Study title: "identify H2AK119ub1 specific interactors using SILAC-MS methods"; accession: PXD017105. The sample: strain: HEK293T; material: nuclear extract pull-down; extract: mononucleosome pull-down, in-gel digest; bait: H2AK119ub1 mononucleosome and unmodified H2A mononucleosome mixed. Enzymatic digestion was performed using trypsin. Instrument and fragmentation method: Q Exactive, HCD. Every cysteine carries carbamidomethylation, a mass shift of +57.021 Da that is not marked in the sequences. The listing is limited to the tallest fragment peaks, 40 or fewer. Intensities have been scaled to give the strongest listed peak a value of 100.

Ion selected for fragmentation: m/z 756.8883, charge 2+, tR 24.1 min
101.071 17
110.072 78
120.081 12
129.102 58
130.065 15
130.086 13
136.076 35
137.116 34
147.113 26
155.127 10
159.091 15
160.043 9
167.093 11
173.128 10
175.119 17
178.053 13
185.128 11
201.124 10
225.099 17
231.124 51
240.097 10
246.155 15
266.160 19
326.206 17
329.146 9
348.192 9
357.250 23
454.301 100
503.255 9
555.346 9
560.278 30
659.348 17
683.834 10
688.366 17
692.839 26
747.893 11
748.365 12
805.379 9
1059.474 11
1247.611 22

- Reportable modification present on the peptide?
  No modification to report.

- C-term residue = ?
  Residue: lysine (K).

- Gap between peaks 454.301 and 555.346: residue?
  Gap: 101.045 | Match: threonine (T) | Residue mass: 101.048

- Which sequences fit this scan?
  KHSEEAEFTPPLK (confidence 99%)

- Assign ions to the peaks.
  [(147.113, "y1 +K"), (357.250, "y3 +PL"), (454.301, "y4 +P"), (555.346, "y5 +T"), (1247.611, "y11"), (692.839, "y12(2+) +H"), (266.160, "b2 +KH"), (1059.474, "b9"), (683.834, "b12(2+) +PPL"), (129.102, "y1-H2O"), (130.086, "y1-NH3"), (748.365, "precursor-NH3(2+)"), (225.099, "internal HS"), (110.072, "imm H"), (120.081, "imm F")]

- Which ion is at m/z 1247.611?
  That peak, m/z 1247.611, is y11: the last 11 residues (SEEAEFTPPLK), charge 1+.